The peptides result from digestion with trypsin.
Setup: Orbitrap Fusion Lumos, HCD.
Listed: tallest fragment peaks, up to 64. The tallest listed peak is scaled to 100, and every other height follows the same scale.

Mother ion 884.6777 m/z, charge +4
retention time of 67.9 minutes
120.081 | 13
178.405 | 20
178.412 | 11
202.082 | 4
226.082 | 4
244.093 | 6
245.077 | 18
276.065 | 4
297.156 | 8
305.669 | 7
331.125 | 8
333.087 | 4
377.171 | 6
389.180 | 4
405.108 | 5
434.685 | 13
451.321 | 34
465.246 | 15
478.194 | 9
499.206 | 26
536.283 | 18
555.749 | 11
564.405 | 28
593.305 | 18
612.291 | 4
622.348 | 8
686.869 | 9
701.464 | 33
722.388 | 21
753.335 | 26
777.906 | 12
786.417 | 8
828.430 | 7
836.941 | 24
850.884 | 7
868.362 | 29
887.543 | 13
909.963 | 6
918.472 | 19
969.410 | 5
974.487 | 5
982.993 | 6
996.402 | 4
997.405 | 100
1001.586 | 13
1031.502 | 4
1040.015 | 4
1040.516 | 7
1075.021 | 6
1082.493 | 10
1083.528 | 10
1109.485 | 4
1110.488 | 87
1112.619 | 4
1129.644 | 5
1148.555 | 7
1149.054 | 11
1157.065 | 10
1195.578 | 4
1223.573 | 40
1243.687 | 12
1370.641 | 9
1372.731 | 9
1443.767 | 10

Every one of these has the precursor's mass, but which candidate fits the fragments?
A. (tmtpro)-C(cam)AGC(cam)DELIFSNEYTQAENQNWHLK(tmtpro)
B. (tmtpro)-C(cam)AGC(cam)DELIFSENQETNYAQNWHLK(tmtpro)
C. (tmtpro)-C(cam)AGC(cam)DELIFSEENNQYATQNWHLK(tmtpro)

The answer is A. Compare the matched b and y ions: 28 for A, 19 for B and 18 for C.

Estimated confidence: firm
Peak assignments:
451.321,y1
564.405,y2
701.464,y3
887.543,y4
1001.586,y5
1129.644,y6
1243.687,y7
622.348,y7++
1372.731,y8
686.869,y8++
1443.767,y9
722.388,y9++
786.417,y10++
836.941,y11++
918.472,y12++
982.993,y13++
1040.015,y14++
1083.528,y15++
1157.065,y16++
465.246,b1
536.283,b2
593.305,b3
753.335,b4
868.362,b5
997.405,b6
1110.488,b7
1223.573,b8
1370.641,b9
1112.619,y6-NH3
777.906,y10-NH3++
828.430,y11-NH3++
909.963,y12-NH3++
974.487,y13-NH3++
1031.502,y14-NH3++
1075.021,y15-NH3++
1148.555,y16-NH3++
969.410,a6
1082.493,a7
1195.578,a8
202.082,internal-SN
226.082,internal-NE-H2O
244.093,internal-NE
245.077,internal-DE
276.065,internal-C(cam)D
331.125,internal-SNE
333.087,internal-GC(cam)D
405.108,internal-C(cam)DE
478.194,internal-FSNE
120.081,immonium F
1040.516,y14++ iso1
1149.054,y16-NH3++ iso1